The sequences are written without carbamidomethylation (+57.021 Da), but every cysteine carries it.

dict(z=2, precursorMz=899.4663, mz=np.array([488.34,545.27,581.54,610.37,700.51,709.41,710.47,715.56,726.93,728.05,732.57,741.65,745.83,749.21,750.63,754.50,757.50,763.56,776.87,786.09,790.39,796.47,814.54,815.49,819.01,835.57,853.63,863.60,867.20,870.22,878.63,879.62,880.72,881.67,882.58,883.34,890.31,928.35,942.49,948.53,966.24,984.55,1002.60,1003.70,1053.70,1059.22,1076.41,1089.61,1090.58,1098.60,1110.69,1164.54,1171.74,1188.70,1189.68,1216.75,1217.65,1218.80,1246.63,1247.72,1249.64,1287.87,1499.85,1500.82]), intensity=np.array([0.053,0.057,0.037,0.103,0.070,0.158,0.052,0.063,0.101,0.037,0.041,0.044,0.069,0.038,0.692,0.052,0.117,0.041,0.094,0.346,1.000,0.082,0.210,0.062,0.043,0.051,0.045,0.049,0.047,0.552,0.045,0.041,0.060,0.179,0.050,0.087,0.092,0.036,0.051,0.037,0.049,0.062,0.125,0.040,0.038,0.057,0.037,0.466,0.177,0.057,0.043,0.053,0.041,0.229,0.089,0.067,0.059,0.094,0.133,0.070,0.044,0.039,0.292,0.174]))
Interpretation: GAVAPDVVSTSGGPDSLLR
Posterior probability: 99%
Also possible: none
PTMs: none
Elemental formula: C76H128N22O28
Explained intensity: 50%
Bond coverage: 11 of 18
From protein: Uncharacterized protein (CHLRE_12g551350v5, A0A2K3D657)
Protein positions: 801-819
Measured neutral mass: 1796.918 Da
Residues the ladder does not order: G1-A2, P5-D6, T10-S11, P14-D15, S16-R19
Ion assignments:
ion	m/z
y4	488.34
b7	610.37
y6	700.51
b8	709.41
b8 isotope	710.47
y15++	750.63
y7	757.50
y16++	786.09
b9	796.47
y8	814.54
y8 isotope	815.49
y17++	835.57
prec-H2O++	890.31
y10	1002.60
y10 isotope	1003.70
y11	1089.61
y11 isotope	1090.58
b13	1098.60
y12-NH3	1171.74
y12	1188.70
y12 isotope	1189.68
y13	1287.87
y15	1499.85
y15 isotope	1500.82

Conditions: The biological source of the sample is Chlamydomonas reinhardtii. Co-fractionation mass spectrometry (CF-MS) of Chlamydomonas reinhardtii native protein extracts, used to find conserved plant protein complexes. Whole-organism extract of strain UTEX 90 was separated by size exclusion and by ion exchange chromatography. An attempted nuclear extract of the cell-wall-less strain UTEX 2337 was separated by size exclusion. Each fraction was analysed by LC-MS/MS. Experimental condition: run type: fraction series; strain: UTEX 2337 (cell wall-less); material: whole cells; extract: nuclear extract (CelLytic PN kit); method: size exclusion fractionation (BioSep-SEC-s4000), Orbitrap Fusion; fraction: 34. Proteins were subjected to digestion with trypsin. Fragment masses are of low resolution, good to about 0.5 m/z.